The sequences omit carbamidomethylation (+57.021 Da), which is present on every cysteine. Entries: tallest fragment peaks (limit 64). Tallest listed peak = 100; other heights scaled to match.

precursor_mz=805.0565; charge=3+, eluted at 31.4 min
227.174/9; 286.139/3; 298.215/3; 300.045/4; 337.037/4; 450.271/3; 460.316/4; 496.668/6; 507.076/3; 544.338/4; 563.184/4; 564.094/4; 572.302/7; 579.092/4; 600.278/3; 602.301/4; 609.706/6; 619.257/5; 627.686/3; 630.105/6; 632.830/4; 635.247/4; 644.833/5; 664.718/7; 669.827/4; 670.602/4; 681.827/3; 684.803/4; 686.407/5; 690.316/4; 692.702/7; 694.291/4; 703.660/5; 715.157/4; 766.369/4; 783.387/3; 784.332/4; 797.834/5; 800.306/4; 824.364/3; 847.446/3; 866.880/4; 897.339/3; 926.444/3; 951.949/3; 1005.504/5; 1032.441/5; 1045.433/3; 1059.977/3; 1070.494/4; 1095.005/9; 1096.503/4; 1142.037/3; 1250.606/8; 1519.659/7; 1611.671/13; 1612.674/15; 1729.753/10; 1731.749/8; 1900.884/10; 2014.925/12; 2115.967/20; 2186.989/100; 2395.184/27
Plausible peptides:
1. IIATDGIYACTFCGHTEEVKK | high, 90%
Elemental formula: C105H165N27O34S2; Monoisotopic mass: 2412.1454 Da; Error: +1.0 ppm; Share of listed intensity explained: 37%; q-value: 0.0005; Protein match: YetF C-terminal domain-containing protein (Fjoh_2617, A5FGN2)
Peaks accounted for: 227.174 -> b2, 286.139 -> internal DGI, 298.215 -> b3, 847.446 -> b8, 1070.494 -> y9-NH3, 1142.037 -> y20-NH3++, 1729.753 -> y14, 2014.925 -> y17, 2115.967 -> y18, 2186.989 -> y19

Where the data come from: Origin (species): Flavobacterium johnsoniae. Protease: trypsin. MS used: timsTOF Pro.